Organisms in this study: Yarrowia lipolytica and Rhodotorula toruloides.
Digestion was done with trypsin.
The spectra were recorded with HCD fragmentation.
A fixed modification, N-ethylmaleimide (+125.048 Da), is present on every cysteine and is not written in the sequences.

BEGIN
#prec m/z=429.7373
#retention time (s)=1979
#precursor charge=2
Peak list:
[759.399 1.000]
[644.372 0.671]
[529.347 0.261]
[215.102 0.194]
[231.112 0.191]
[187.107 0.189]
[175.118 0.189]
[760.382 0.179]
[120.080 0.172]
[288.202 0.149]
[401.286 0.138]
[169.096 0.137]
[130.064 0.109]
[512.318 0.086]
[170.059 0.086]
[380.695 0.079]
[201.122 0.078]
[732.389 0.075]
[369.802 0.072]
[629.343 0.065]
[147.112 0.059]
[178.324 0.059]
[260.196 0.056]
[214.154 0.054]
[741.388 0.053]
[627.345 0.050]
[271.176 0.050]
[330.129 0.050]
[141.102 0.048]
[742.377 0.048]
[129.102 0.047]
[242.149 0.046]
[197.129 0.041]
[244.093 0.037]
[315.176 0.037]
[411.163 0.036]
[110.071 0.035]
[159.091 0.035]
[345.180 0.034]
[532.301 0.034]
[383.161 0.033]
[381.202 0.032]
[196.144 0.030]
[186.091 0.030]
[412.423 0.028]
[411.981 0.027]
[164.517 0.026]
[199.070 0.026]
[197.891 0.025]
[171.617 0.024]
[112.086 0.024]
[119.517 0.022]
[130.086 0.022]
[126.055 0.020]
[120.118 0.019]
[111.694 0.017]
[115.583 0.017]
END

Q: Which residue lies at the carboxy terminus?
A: Arginine, R.

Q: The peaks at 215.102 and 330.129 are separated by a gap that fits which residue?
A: It works out to 115.027, which fits aspartate (D) (residue mass 115.027).

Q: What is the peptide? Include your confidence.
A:
1. VDDQIIR (99%)

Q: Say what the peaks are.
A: 112.086 is immonium R-NH3, 175.118 is y1, 187.107 is a2, 214.154 is internal QI-CO, 215.102 is b2, 242.149 is internal QI, 244.093 is internal DQ, 271.176 is y2-NH3, 288.202 is y2, 330.129 is b3, 401.286 is y3, 512.318 is y4-NH3, 529.347 is y4, 627.345 is y5-NH3, 644.372 is y5, 741.388 is y6-H2O, 742.377 is y6-NH3, 759.399 is y6

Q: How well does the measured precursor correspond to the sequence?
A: Calculated m/z: 429.7376; error: -0.7 ppm.

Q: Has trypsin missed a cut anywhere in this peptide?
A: Zero missed sites.

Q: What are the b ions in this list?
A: b2 and b3.